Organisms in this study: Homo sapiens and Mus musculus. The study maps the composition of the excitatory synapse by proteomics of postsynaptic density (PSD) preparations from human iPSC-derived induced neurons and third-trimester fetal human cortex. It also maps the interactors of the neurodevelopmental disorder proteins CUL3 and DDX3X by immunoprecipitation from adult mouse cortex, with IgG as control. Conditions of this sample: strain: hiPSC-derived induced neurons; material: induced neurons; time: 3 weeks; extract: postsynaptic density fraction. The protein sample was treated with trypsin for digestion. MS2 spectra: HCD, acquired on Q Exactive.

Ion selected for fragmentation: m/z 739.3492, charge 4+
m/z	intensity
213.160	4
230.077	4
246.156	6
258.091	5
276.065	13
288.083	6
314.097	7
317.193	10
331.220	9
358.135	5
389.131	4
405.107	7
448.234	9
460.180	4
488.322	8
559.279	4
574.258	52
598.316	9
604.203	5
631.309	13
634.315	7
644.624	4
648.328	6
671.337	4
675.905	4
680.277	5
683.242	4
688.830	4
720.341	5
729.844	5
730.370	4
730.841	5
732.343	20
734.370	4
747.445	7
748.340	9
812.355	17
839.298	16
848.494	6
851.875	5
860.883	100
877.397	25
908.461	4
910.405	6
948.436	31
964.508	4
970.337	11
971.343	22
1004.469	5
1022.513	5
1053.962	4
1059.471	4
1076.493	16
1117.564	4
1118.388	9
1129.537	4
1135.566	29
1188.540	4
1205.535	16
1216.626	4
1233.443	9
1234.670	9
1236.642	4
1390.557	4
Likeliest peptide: KFLVTSATN[Deamidated]GDVPC[Carbamidomethyl]SDTTGIQEDADRR
How sure: 85%
Other candidates: none found
Mods: deamidation on N9 and carbamidomethylation on C14 | Bonds covered: 11 of 26 | Protein match: Kinase D-interacting substrate of 220 kDa (KIDINS220, Q9ULH0) | Neutral mass: 2953.368 Da | Residues whose order the peaks leave open: K1-V4, T5-A7, N9-D11, G19-D25
Fragment ions: y2+ +RR 331.220, y11++ 631.309, y12++ +D 688.830, y13++ +S 732.343, y14++ +C[Carbamidomethyl] 812.355, y15++ +P 860.883, y15+++ 574.258, y16++ +V 910.405, y19++ +N[Deamidated]GD 1053.962, b4+ 488.322, b7+ +TSA 747.445, b8+ +T 848.494, b11+ +N[Deamidated]GD 1135.566, b18++ 948.436, y15-H2O++ 851.875, b11-H2O+ 1117.564, b11-H2O++ 559.279, b12-H2O+ 1216.626, int. LV 213.160, int. PC[Carbamidomethyl] 258.091, int. N[Deamidated]GD 288.083, int. TN[Deamidated]GD 389.131